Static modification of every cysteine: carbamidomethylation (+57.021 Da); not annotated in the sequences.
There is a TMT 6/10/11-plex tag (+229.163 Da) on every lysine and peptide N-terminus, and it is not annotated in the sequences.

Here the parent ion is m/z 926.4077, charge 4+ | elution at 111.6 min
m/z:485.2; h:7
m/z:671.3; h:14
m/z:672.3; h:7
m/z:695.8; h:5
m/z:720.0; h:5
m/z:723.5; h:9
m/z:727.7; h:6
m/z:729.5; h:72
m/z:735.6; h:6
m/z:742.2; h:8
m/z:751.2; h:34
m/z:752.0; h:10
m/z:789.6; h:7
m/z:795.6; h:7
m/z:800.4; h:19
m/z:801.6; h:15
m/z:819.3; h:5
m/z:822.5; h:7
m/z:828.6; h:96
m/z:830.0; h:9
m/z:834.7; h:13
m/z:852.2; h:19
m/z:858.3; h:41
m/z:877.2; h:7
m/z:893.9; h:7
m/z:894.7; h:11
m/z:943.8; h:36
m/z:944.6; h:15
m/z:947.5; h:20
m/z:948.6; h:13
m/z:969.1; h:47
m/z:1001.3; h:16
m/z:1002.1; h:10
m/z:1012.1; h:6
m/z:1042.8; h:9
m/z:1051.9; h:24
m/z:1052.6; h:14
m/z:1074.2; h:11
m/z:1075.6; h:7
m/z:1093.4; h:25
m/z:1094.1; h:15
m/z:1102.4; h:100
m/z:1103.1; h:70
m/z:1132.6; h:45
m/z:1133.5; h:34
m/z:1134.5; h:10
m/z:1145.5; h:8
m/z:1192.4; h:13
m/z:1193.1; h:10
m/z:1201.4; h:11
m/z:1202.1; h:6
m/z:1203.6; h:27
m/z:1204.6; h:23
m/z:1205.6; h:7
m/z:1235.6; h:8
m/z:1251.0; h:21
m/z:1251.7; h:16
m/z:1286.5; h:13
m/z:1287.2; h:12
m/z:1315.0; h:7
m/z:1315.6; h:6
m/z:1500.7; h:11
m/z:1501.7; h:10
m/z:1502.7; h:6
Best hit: TEDSIRDYEDGM(ox)EVDTTPTVAGQFEDADVDH
Assignment confidence: very likely
Modifications: oxidation on M12
Formula: C151[13C]4H233N38[15N]O64S
Precursor error: +0.4 ppm
Intensity explained: 44%
Backbone bonds with an ion: 13 of 30
From protein: Methylosome subunit pICln (CLNS1A, P54105)
Location: 207-237
Protein's organism: Homo sapiens
Residues the ladder does not order: T1-E13, P18-T19, D26-A27, D28-H31
Peaks accounted for:
- 485.2: y4
- 671.3: y6
- 672.3: y6 iso1
- 751.2: y14^2+
- 800.4: y7
- 852.2: y16^2+
- 893.9: b13^2+
- 943.8: b14^2+
- 947.5: y8
- 948.6: y8 iso1
- 1001.3: b15^2+
- 1042.8: b16-18^2+
- 1051.9: b16^2+
- 1075.6: y9
- 1102.4: b17^2+
- 1132.6: y10
- 1133.5: y10 iso1
- 1201.4: b19^2+
- 1203.6: y11
- 1204.6: y11 iso1
- 1251.0: b20^2+
- 1286.5: b21^2+
- 1500.7: y14
- 1501.7: y14 iso1

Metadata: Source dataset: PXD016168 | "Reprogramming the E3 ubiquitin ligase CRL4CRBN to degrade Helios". Organism of origin: Homo sapiens. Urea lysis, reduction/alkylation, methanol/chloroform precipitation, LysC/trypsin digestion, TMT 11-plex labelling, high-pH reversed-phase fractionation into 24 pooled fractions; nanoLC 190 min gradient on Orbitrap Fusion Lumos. Conditions of this sample: run type: fraction series; strain: Jurkat; material: cells; health: T-cell acute lymphoblastic leukemia cell line; time: 4 hours; tmt channels: vehicle (DMSO) x3, ALV1 1 µM, ALV2 1 µM; fraction: 21. Digestion protease: trypsin. MS2 spectra: CID, acquired on Orbitrap Fusion Lumos. Fragments were measured at unit resolution, so match them within 0.5 m/z.